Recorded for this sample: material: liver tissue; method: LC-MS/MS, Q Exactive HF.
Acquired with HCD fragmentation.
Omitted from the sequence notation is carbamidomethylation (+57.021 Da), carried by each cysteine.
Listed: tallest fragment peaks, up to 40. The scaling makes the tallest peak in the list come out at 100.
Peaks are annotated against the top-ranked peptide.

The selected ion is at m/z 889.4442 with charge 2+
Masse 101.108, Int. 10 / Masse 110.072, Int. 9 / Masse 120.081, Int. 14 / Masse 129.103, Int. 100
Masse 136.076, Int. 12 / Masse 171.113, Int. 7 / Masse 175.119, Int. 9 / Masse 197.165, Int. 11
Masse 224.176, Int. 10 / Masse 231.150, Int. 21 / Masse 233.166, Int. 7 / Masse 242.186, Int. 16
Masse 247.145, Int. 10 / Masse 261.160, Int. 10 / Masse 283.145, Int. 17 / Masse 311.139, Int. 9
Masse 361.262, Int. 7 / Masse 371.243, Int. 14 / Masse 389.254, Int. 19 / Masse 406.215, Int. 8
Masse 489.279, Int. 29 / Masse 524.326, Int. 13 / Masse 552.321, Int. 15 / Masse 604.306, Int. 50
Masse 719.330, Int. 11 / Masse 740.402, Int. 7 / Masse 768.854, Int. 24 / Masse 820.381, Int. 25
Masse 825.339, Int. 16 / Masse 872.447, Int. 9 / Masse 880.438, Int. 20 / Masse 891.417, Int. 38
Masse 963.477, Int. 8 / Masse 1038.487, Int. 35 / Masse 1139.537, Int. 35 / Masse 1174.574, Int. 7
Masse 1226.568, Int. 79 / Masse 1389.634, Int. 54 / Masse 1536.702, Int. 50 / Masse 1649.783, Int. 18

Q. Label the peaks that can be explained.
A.
- 101.11: a1
- 120.08: imm F
- 136.08: imm Y
- 224.18: b2-H2O
- 233.17: int(LF-CO)
- 242.19: b2
- 261.16: int(LF)
- 283.15: int(FY-CO)
- 311.14: int(FY)
- 361.26: a3
- 371.24: b3-H2O
- 389.25: b3
- 489.28: y4
- 524.33: a4
- 552.32: b4
- 604.31: y5
- 719.33: y6
- 740.40: b6
- 768.85: y13 2+
- 820.38: y7
- 880.44: precursor-H2O 2+
- 891.42: y8
- 1038.49: y9
- 1139.54: y10
- 1174.57: b10
- 1226.57: y11
- 1389.63: y12
- 1536.70: y13
- 1649.78: y14

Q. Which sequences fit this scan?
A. KLFYSTFATDDRKEG
P(correct): 99%
Other candidates: none close

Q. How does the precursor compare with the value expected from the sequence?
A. The computed m/z is 889.4414; the error is therefore +3.1 ppm.

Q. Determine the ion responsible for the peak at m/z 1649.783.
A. m/z 1649.783 is assigned as y14, that is, the last 14 residues (LFYSTFATDDRKEG), charge 1+.

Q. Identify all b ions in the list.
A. b2, b3, b4, b6 and b10.